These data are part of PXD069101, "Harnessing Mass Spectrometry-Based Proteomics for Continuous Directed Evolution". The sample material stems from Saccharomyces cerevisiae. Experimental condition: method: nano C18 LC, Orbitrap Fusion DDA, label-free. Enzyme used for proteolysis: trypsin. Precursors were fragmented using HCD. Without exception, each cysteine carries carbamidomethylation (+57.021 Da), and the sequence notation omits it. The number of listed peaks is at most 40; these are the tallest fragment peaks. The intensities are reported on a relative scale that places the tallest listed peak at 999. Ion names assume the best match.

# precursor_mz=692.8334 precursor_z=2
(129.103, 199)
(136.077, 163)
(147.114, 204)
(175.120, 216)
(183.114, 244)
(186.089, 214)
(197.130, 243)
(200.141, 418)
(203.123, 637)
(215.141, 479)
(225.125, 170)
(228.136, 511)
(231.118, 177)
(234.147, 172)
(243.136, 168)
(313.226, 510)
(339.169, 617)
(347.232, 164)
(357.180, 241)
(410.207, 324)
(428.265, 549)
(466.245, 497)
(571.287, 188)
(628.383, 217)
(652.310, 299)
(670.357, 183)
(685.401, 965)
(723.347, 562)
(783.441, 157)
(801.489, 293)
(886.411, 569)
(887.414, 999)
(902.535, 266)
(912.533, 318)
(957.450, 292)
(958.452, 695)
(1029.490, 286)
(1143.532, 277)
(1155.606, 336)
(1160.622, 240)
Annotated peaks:
ion	m/z
b3-H2O	339.169
y8	886.411
y7	723.347
y4	466.245
a2	215.141
b4-H2O	410.207
y6	652.310
y9	957.450
b3	357.180
y1	175.120
b2-H2O	225.125
b2	243.136
imm. Y	136.077
Peptide: ELNAAYAADGYAR
Match confidence: very high
Modifications: none
Formula: C60H89N17O21
Calculated monoisotopic mass: 1383.6419 Da
Explained intensity: 32%
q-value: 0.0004